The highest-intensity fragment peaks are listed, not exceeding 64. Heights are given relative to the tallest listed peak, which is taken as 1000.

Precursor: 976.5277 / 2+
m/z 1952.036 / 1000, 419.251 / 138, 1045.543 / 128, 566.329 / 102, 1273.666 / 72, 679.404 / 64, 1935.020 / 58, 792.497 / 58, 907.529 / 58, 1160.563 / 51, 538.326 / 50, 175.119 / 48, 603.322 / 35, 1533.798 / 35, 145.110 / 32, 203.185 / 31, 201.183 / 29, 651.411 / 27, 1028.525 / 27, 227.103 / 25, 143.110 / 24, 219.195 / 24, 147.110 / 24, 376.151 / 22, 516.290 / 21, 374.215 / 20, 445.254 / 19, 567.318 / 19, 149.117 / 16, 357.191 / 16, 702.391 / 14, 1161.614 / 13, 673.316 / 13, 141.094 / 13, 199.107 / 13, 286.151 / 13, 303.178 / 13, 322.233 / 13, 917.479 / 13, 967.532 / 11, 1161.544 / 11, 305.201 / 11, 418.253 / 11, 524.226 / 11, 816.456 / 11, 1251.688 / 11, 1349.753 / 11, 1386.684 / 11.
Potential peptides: {"(+304.21)-NFILDQTNVSAAAQR": "99%"}
Elemental formula: C77[13C]7H138N25[15N]O27
Monoisotopic mass: 1951.0430 Da
Share of listed intensity explained: 42%
Bonds covered: 13 of 14
Protein match: Heterogeneous nuclear ribonucleoprotein U (HNRNPU, Q00839)
Position in protein: 576-590
Species: Homo sapiens
Measured neutral mass: 1951.041 Da
Residues the ladder does not order: T7-N8
Assigned peaks: 175.119 is y1, 286.151 is y2-17, 303.178 is y2, 357.191 is y3-17, 374.215 is y3, 419.251 is b1, 445.254 is y4, 516.290 is y5, 538.326 is a2, 566.329 is b2, 603.322 is y6, 651.411 is a3, 679.404 is b3, 702.391 is y7, 792.497 is b4, 907.529 is b5, 917.479 is y9, 967.532 is precursor-18^2+, 1028.525 is y10-17, 1045.543 is y10, 1160.563 is y11, 1273.666 is y12, 1349.753 is b9, 1533.798 is y14

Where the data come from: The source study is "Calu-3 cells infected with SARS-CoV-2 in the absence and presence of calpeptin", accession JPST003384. Sample: Homo sapiens. Conditions of this sample: strain: Calu-3; material: cells. Protease used: trypsin. These spectra were measured on TripleTOF 5600.